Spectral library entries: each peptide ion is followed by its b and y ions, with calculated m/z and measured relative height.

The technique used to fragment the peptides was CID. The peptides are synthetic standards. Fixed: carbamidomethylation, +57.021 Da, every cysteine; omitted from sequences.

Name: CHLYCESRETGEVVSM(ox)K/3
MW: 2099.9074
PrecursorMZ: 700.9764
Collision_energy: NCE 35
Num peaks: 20
298.097 23 b2
381.180 8 y3
411.181 15 b3
480.249 4 y4
574.244 4 b4
579.317 6 y5
618.250 4 b9++
619.806 23 y11++
668.774 12 b10++
684.327 8 y12++
761.806 10 b12++
764.343 21 y13++
765.381 8 y7
811.340 19 b13++
845.874 73 y14++
860.875 6 b14++
863.317 12 b6
866.429 2 y8
902.416 100 y15++
904.391 8 b15++

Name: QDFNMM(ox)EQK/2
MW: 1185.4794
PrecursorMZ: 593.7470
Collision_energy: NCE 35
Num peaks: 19
244.093 13 b2
275.171 17 y2
276.128 6 y4++
341.649 4 y5++
391.161 13 b3
398.670 9 y6++
404.214 38 y3
472.204 30 y7++
505.204 6 b4
529.718 9 y8++
551.249 100 y4
636.245 3 b5
682.290 70 y5
783.280 6 b6
796.333 51 y6
912.323 13 b7
943.401 48 y7
1040.381 10 b8
1058.428 7 y8

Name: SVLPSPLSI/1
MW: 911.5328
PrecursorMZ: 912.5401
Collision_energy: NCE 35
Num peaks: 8
429.271 29 y4
484.277 1 b5
516.303 2 y5
581.329 1 b6
613.356 100 y6
694.413 11 b7
726.440 30 y7
781.445 12 b8

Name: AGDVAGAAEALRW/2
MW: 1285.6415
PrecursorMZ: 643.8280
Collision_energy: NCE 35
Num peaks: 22
205.097 8 y1
244.093 4 b3
343.161 6 b4
361.198 30 y2
414.198 16 b5
471.220 4 b6
474.282 12 y3
522.285 2 y10++
542.257 100 b7
545.319 13 y4
579.799 1 y11++
613.294 11 b8
674.362 16 y5
742.337 11 b9
745.399 24 y6
813.374 21 b10
816.436 8 y7
873.458 37 y8
926.458 28 b11
944.495 22 y9
1043.563 1 y10
1082.559 41 b12

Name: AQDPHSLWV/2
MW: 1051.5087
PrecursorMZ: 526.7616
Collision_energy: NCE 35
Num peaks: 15
200.103 17 b2
304.166 21 y2
315.130 16 b3
417.250 3 y3
427.214 2 y7++
468.222 100 b8++
491.243 5 y8++
504.282 10 y4
549.242 7 b5
636.274 3 b6
641.341 5 y5
738.393 31 y6
749.358 31 b7
853.420 47 y7
935.437 22 b8

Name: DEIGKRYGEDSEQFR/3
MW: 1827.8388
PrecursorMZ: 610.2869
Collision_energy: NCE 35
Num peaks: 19
245.077 10 b2
322.187 1 y2
450.246 5 y3
460.235 3 b8++
524.757 2 b9++
579.289 3 y4
582.270 15 b10++
643.792 7 y10++
666.321 18 y5
690.307 2 b12++
699.378 2 b6
707.839 11 y11++
736.350 100 y12++
754.337 2 b13++
781.348 6 y6
792.892 44 y13++
919.463 2 b8
967.412 1 y8
1130.475 1 y9

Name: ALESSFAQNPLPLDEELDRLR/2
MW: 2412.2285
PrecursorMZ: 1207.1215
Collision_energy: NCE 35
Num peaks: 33
401.203 2 b4
444.304 33 y3
488.235 2 b5
559.331 2 y4
628.336 4 y10++
635.304 4 b6
672.415 7 y5
684.878 2 y11++
706.341 4 b7
733.404 11 y12++
790.426 5 y13++
801.458 9 y6
834.399 8 b8
854.455 4 y14++
889.973 9 y15++
930.500 91 y7
948.442 10 b9
963.508 8 y16++
1007.024 7 y17++
1045.495 7 b10
1050.540 100 y18++
1115.061 5 y19++
1120.066 2 b20++
1158.611 15 y9
1171.603 4 y20++
1255.664 11 y10
1368.748 4 y11
1465.801 15 y12
1483.743 18 b14
1579.844 3 y13
1612.785 2 b15
1741.828 1 b16
1969.939 7 b18

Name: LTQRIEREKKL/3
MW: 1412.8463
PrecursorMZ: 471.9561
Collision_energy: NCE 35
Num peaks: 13
215.139 1 b2
260.197 5 y2
337.221 3 y5++
388.292 3 y3
449.267 2 b7++
458.285 1 y7++
513.788 9 b8++
536.335 1 y8++
577.836 54 b9++
600.365 9 y9++
641.883 41 b10++
650.888 100 y10++
741.425 3 b6